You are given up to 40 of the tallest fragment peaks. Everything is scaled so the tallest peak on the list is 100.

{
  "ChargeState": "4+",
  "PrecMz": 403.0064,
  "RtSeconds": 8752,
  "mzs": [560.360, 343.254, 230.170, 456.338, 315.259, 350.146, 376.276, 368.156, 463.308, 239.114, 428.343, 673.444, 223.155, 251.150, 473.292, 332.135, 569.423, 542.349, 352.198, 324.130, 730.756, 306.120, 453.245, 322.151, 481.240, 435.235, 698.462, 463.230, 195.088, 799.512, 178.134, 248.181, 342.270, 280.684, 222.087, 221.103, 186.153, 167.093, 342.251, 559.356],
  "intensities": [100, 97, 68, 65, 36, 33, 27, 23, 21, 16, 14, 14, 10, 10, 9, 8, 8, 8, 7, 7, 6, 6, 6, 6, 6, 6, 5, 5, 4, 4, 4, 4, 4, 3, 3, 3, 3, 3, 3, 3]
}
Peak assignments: int. TH-H2O = 221.103, y2-H2O^2+ = 223.155, whole tag = 230.170, int. TH = 239.114, int. HL = 251.150, y3^2+ = 280.684, a1 = 315.259, b1 = 343.254, int. ETH-H2O = 350.146, int. THL = 352.198, int. ETH = 368.156, y1 = 376.276, a2 = 428.343, int. HLPS = 435.235, b2 = 456.338, y2 = 463.308, int. LETH = 481.240, y3-H2O = 542.349, y3 = 560.360, b3 = 569.423, y4 = 673.444, b4 = 698.462, b5 = 799.512
Ranked matches:
* [+229.1629]-LLLETHLPSK[+229.1629] (prob. 0.99)
Mods: a TMT 6/10/11-plex tag on the N-terminus and a TMT 6/10/11-plex tag on K10
Precursor error: -3.2 ppm
Intensity explained: 88%
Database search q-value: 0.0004
Stretches of unproven order: none

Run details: The analysed material came from Homo sapiens. Sample conditions: material: lung tissue; clinical group: never-smoker lung adenocarcinoma without EGFR or ALK alteration; extract: tryptic peptides, high-pH reversed-phase fraction, global proteome; fraction: 22. Proteolysis: trypsin. MS/MS on Q Exactive, fragmentation by HCD.